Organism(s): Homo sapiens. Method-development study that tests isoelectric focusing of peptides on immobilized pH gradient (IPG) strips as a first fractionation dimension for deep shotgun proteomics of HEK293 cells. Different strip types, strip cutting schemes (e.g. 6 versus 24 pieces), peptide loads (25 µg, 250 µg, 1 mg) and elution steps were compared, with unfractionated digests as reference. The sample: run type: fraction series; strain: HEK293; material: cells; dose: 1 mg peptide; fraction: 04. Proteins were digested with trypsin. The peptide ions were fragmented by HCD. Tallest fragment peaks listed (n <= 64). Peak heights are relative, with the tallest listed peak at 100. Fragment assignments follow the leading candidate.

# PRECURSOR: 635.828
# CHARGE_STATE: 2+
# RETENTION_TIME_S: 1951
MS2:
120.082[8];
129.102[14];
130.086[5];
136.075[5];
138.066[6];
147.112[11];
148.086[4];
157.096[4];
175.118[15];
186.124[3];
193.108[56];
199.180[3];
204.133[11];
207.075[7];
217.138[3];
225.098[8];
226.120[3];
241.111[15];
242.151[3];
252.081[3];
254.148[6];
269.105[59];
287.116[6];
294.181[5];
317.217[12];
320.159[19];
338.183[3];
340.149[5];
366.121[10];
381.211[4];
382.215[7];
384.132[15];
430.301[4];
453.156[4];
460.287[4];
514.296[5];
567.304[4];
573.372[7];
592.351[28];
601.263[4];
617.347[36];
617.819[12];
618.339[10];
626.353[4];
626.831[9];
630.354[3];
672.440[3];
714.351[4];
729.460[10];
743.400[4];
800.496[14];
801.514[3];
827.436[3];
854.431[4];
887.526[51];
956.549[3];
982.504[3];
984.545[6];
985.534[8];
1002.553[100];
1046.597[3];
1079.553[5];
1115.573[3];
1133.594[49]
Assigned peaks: 175.12 y1, 460.29 y4, 573.37 y5, 672.44 y6, 729.46 y7, 800.50 y8, 887.53 y9, 1002.55 y10, 1133.59 y11, 567.30 y11(2+), 269.11 b2, 384.13 b3, 984.55 y10-18, 985.53 y10-17, 1115.57 y11-18, 366.12 b3-18, 453.16 b4-18, 241.11 a2, 626.83 precursor-18(2+), 129.10 internal GV-28, 157.10 internal GV
Assignment: HMN[+0.9840]SAGVLATLR
Match probability: 99%
Runners-up: -
Chemical formula: C53H91N17O17S | Share of listed intensity explained: 54% | Backbone bonds with an ion: 9 of 11 | Protein: 3'(2'),5'-bisphosphate nucleotidase 1 (BPNT1, O95861) | Position in protein: 278-289 | Species: Homo sapiens